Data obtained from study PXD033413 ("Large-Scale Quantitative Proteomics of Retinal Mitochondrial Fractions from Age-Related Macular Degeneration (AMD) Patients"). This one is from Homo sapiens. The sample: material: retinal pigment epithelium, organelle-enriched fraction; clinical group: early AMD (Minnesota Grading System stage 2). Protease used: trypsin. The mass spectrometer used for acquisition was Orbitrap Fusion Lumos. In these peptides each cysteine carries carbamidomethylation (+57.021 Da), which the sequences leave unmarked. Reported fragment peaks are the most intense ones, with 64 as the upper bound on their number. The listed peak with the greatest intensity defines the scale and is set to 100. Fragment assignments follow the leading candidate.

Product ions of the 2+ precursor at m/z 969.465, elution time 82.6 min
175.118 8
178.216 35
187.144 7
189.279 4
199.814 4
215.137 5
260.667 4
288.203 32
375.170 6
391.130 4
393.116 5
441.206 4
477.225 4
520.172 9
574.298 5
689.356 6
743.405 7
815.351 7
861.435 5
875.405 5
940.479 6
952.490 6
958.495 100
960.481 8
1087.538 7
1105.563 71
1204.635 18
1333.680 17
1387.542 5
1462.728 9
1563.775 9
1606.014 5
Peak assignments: 175.118 [y1+ +R], 288.203 [y2+ +L], 689.356 [y7+], 861.435 [y9+ +TA], 958.495 [y10+ +P], 1105.563 [y11+ +F], 1204.635 [y12+ +V], 1333.680 [y13+ +E], 1462.728 [y14+ +E], 1563.775 [y15+ +T], 215.137 [b2+ +TL], 375.170 [b3+ +C], 940.479 [y10-H2O+], 1087.538 [y11-H2O+], 815.351 [b7-H2O+], 187.144 [a2+], 960.481 [precursor-H2O++], 391.130 [internal-CTE], 520.172 [internal-CTEE]
Putative IDs:
- TLCTEEVFPTAGAGTDLR (prob. 0.99)
Elemental formula: C82H132N22O30S | Intensity explained: 78% | Backbone bonds with an ion: 11 of 17 | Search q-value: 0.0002 | From protein: NADH-ubiquinone oxidoreductase 75 kDa subunit, mitochondrial (NDUFS1, P28331) | Peptide ends: one end was not made by the enzyme | Residues the ladder does not order: T1-L2, T10-A11, G12-D16